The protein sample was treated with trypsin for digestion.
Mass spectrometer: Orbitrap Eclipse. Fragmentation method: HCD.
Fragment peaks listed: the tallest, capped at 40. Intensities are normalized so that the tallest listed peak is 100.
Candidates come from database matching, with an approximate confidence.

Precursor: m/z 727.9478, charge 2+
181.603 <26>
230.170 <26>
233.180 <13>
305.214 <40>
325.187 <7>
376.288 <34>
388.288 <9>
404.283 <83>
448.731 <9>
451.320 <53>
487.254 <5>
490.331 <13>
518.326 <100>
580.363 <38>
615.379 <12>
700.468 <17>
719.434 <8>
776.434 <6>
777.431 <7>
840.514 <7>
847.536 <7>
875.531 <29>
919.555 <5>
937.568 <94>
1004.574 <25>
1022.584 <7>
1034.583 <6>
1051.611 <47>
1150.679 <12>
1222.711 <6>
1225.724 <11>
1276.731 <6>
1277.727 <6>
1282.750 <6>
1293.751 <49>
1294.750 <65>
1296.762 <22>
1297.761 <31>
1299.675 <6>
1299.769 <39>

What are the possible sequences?
(tmtpro)-VNPLFEK(tmtpro) [0.95]

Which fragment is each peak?
305.21 is tag ion, 325.19 is internal NPL, 376.29 is a(1), 404.28 is b(1), 451.32 is y(1), 487.25 is internal PLFE, 490.33 is a(2), 518.33 is b(2), 580.36 is y(2), 615.38 is b(3), 719.43 is prec-17^2, 840.51 is y(4), 847.54 is a(5), 875.53 is b(5), 919.56 is y(5)-18, 937.57 is y(5), 1004.57 is b(6), 1034.58 is y(6)-17, 1051.61 is y(6)

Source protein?
Large ribosomal subunit protein eL8 (Rpl7a, P12970), residues 28 to 34.

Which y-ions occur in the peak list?
y1, y2, y4, y5 and y6.